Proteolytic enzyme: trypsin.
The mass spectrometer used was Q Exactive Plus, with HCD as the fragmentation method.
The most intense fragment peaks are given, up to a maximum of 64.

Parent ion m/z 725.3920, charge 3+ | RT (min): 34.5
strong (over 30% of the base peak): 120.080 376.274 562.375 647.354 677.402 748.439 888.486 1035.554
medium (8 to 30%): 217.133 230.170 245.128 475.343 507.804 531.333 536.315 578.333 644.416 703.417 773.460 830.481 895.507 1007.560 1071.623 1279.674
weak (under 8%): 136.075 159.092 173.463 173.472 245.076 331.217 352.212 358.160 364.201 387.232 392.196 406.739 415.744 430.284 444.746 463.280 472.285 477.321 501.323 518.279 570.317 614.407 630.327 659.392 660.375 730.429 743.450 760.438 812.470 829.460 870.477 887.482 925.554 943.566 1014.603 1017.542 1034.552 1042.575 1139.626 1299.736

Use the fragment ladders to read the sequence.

Neutral precursor mass: 2173.154 Da, from m/z 725.3920 at charge 3+.

Starting from water plus a proton (19.018), the y series reads from the C-terminus:
y1 376.274: +357.256 = K(+229.16)
y2 475.343: +99.069 = V
y3 562.375: +87.032 = S
y4 677.402: +115.027 = maybe D
y5 748.439: +71.037 = A
y6 895.507: +147.068 = F
y7 1042.575: +147.068 = F
y8 1139.626: +97.051 = P
Last y ion to whole peptide (MH+): 1034.54 = a gap, left open

In the b series, reading runs from the N-terminus and begins at a proton (1.007):
b1 331.217: +330.210 = T with the terminal +229.16
b2 430.284: +99.067 = V
b3 531.333: +101.049 = T
b4 644.416: +113.083 = L/I
b5 773.460: +129.044 = E
b6 888.486: +115.026 = D
b7 1035.554: +147.068 = F
b9 1279.674: +244.120 = a gap that could be F + P, or L/I + M

Putting the steps together: [TMT6plex]-TVTLEDFPFFA<115.027>SVK[TMT6plex]. This is not a full sequence. L stands for leucine or isoleucine, which have the same mass.

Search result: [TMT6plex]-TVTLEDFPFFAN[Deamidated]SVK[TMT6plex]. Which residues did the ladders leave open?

Gap 115.027 -> N[Deamidated] (115.027)
Total: 2173.171 Da calculated, 2173.154 Da from the precursor.

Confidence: 0.90
Identified fragments:
| m/z | ion |
|---|---|
| 120.080 | F immonium |
| 217.133 | FP-CO internal |
| 230.170 | intact tag |
| 245.076 | ED internal |
| 245.128 | FP internal |
| 331.217 | b1+ |
| 358.160 | LED internal |
| 376.274 | y1+ |
| 392.196 | FPF internal |
| 430.284 | b2+ |
| 475.343 | y2+ |
| 531.333 | b3+ |
| 562.375 | y3+ |
| 570.317 | y8++ |
| 644.416 | b4+ |
| 659.392 | y4-H2O+ |
| 660.375 | y4-NH3+ |
| 677.402 | y4+ |
| 730.429 | y5-H2O+ |
| 748.439 | y5+ |
| 773.460 | b5+ |
| 870.477 | b6-H2O+ |
| 888.486 | b6+ |
| 895.507 | y6+ |
| 1007.560 | a7+ |
| 1017.542 | b7-H2O+ |
| 1035.554 | b7+ |
| 1042.575 | y7+ |
| 1139.626 | y8+ |
| 1279.674 | b9+ |